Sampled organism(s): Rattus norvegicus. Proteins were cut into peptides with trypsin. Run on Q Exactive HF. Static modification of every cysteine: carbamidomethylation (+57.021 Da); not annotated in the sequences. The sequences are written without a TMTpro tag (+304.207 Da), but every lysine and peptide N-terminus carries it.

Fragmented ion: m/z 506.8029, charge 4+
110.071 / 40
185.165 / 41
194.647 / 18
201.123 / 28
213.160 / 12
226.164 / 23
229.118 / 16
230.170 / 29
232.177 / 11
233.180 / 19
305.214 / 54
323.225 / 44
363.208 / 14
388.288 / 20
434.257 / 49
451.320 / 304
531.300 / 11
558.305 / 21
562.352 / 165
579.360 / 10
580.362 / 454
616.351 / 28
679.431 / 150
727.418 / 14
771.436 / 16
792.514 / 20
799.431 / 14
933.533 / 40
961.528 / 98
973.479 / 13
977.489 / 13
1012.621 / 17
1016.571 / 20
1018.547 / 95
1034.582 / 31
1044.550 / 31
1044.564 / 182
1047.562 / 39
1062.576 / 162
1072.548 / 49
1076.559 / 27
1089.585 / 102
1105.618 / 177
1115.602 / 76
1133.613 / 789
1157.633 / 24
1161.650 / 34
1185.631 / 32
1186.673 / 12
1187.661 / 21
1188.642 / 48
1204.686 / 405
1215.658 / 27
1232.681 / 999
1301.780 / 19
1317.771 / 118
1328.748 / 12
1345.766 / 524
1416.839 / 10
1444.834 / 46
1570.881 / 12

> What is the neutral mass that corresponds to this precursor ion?
2023.182 Da, found by subtracting 1.00728 from the m/z and multiplying the difference by 4.

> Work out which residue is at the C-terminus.
Lysine [K].

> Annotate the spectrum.
| m/z | ion |
|---|---|
| 110.07 | immonium H |
| 185.17 | internal VL-CO |
| 201.12 | internal VE-CO |
| 213.16 | internal VL |
| 226.16 | y1^2+ |
| 229.12 | internal VE |
| 305.21 | cleaved tag |
| 434.26 | b1 |
| 451.32 | y1 |
| 558.31 | b7-H2O^2+ |
| 562.35 | y2-H2O |
| 580.36 | y2 |
| 679.43 | y3 |
| 727.42 | b3 |
| 792.51 | y4 |
| 933.53 | a5 |
| 961.53 | b5 |
| 1034.58 | a6 |
| 1044.56 | b6-H2O |
| 1062.58 | b6 |
| 1105.62 | a7 |
| 1115.60 | b7-H2O |
| 1133.61 | b7 |
| 1204.69 | a8 |
| 1215.66 | b8-NH3 |
| 1232.68 | b8 |
| 1317.77 | a9 |
| 1328.75 | b9-NH3 |
| 1345.77 | b9 |
| 1416.84 | a10 |
| 1444.83 | b10 |

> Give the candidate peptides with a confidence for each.
1) EHRPHTAVLVEK (confident)

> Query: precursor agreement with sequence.
Taking 506.8029 as the calculated m/z, the error equals +0.1 ppm.

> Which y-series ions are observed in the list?
y1, y2, y3 and y4.

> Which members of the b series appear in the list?
b1, b3, b5, b6, b7, b8, b9 and b10.

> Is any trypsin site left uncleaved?
It has none.